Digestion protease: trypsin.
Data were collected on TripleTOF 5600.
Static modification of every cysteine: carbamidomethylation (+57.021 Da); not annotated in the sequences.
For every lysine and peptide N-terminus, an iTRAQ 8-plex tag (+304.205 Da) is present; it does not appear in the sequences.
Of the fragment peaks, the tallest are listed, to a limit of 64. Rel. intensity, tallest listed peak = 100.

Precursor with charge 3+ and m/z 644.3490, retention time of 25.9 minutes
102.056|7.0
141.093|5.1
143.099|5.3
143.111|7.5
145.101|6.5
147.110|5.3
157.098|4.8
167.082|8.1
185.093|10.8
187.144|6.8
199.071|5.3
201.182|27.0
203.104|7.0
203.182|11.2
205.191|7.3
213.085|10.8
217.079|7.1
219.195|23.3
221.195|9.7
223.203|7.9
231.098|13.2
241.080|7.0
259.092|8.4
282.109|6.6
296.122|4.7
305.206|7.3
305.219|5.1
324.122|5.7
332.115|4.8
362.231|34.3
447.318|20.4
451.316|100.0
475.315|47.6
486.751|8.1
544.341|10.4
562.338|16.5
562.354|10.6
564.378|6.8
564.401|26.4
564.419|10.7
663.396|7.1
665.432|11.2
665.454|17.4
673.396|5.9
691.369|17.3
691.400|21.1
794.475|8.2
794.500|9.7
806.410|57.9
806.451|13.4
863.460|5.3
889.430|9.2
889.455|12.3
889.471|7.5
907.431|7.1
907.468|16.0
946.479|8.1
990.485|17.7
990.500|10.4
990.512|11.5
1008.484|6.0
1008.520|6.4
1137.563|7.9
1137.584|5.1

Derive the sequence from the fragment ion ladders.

The uncharged mass of the precursor at m/z 644.3490 (3+) is 1930.025 Da.

Series: y; read from: C-terminus; start: water plus a proton (19.018):
y1 451.316: +432.298 = K(+304.21)
y2 564.401: +113.085 = L/I
y3 665.454: +101.053 = T
y4 794.500: +129.046 = E
From the final y ion to the whole peptide (MH+): 1136.53 = an unresolved gap

b series, reading in from the N-terminus, initial value a proton (1.007):
b1 362.231: +361.224 = G with the terminal +304.21
b2 475.315: +113.084 = L/I
b3 562.354: +87.039 = S
b4 691.400: +129.046 = E
b5 806.410: +115.010 = D
b6 907.468: +101.058 = T
b7 1008.520: +101.052 = T
b8 1137.563: +129.043 = E

For the matched peptide, GLSEDTTEETLK, the calculated mass is 1930.036 Da. The mass differences alone cannot distinguish L from I.

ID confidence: very strong, 99%
Explained peaks: Imm-E = 102.06, internal-TT-18 = 185.09, internal-TT = 203.10, internal-TE = 231.10, internal-EE = 259.09, b1 = 362.23, a2 = 447.32, y1 = 451.32, b2 = 475.32, b3-18 = 544.34, b3 = 562.35, y2 = 564.40, a4 = 663.40, y3 = 665.45, b4-18 = 673.40, b4 = 691.40, y4 = 794.50, b5 = 806.41, b6-18 = 889.46, b6 = 907.47, b7-18 = 990.50, b7 = 1008.52, b8 = 1137.56